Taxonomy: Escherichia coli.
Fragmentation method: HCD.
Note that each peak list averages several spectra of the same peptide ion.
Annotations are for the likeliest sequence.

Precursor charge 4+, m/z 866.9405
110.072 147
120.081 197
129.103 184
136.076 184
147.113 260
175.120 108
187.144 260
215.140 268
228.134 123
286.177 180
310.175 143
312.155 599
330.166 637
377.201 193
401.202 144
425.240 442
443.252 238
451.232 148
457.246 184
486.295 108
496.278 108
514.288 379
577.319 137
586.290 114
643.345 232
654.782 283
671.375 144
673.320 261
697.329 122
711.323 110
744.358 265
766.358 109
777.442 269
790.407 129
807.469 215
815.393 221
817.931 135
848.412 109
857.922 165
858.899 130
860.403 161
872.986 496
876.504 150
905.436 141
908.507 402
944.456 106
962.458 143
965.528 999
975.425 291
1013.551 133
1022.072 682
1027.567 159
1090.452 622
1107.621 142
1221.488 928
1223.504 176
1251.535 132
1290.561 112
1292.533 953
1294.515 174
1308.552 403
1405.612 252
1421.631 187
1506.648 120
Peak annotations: 147.113 is y1, 377.201 is y3, 577.319 is y5, 777.442 is y7, 876.504 is y8, 807.469 is y15 2+, 872.986 is y16 2+, 908.507 is y17 2+, 1107.621 is y21 2+, 451.232 is b4, 790.407 is b7, 905.436 is b8, 962.458 is b9, 1251.535 is b11, 1308.552 is b12, 654.782 is b12 2+, 1421.631 is b13, 711.323 is b13 2+, 129.103 is y1-H2O, 486.295 is y9-H2O 2+, 1013.551 is y19-H2O 2+, 330.166 is b6-H2O 2+, 944.456 is b9-H2O, 1290.561 is b12-H2O, 286.177 is a3, 110.072 is H immonium
Assignment: EALHPEIDGC(cam)EGILN(deam)AMARPQTAIVSLTVTEK
ID confidence: 0.90
PTMs: carbamidomethylation on C10 and deamidation on N15; Elemental formula: C148H246N40O51S2; Cleavages seen: 15 of 31; Protein: D-mannonate oxidoreductase (uxuB, P39160); Location: 99-130; Protein's organism: Escherichia coli; Residues whose order the peaks leave open: E1-H4, P5-I7, C10-E11, L14-N15, A18-I24, S26-L27, T28-V29, T30-E31